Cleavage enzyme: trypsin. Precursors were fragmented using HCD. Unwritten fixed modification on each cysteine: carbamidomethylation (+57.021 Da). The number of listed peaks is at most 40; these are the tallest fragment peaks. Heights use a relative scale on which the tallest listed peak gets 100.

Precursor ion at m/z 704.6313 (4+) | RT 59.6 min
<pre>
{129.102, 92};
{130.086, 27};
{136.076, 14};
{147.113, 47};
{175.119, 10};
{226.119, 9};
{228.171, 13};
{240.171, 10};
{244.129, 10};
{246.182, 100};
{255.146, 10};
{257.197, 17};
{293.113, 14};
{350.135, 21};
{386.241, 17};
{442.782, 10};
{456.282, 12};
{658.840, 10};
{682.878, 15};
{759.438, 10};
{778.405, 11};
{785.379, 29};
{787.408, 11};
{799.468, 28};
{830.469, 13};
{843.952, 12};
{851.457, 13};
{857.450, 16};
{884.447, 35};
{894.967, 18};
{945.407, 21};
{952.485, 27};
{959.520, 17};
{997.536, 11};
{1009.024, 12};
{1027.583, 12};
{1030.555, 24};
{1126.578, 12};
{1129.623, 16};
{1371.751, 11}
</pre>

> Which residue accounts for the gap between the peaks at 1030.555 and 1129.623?
The peaks are 99.068 apart, matching valine (V) with residue mass 99.068.

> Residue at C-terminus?
K, that is, lysine.

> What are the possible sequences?
KKKEEGVIDSSDKEIVAEAERLDVK
Posterior probability: 0.99

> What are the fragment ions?
129.102  b2(2+)
130.086  y1-NH3
147.113  y1
228.171  y2-H2O
240.171  b2-NH3
244.129  DK internal
246.182  y2
257.197  b2
386.241  KKE internal
456.282  y4-H2O
658.840  b12(2+)
759.438  y6
778.405  b14-H2O(2+)
787.408  b14(2+)
799.468  b7
830.469  y7
843.952  b15(2+)
851.457  y15(2+)
857.450  b23(3+)
894.967  y16(2+)
952.485  y17(2+)
959.520  y8
1009.024  y18(2+)
1027.583  b9
1030.555  y9
1129.623  y10
1371.751  y12

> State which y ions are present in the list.
y1, y2, y6, y7, y8, y9, y10, y12, y15, y16, y17 and y18.